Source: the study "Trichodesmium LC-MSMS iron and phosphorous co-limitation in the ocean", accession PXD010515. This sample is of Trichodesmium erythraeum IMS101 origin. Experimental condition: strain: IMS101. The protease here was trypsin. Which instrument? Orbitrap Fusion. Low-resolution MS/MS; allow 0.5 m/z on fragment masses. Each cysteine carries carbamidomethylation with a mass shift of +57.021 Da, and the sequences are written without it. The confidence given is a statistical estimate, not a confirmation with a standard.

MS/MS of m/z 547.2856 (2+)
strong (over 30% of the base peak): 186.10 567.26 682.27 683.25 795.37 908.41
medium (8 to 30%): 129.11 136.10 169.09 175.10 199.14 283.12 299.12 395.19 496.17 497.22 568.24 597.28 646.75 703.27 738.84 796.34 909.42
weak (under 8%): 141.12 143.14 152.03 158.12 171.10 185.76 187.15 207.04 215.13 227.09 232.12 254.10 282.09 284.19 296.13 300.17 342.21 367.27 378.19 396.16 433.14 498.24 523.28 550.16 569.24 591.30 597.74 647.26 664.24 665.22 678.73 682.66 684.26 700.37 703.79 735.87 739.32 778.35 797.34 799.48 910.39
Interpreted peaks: 136.10: Imm-Y | 169.09: b2-NH3 | 175.10: y1 | 186.10: b2 | 215.13: y2-NH3 | 232.12: y2 | 282.09: b3-NH3 | 299.12: b3 | 378.19: y3-NH3 | 395.19: y3 or b4-NH3 | 496.17: y4 | 550.16: y5-NH3 | 567.26: y5 | 568.24: y5 13C | 664.24: y6-H2O | 665.22: y6-NH3 | 682.27: y6 | 778.35: y7-NH3 | 795.37: y7 | 796.34: y7 13C | 908.41: y8 | 909.42: y8 13C
Ranking:
1. GQLIDATYGR (99%)
Error: +0.3 ppm
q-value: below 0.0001
Neutral mass: 1092.557 Da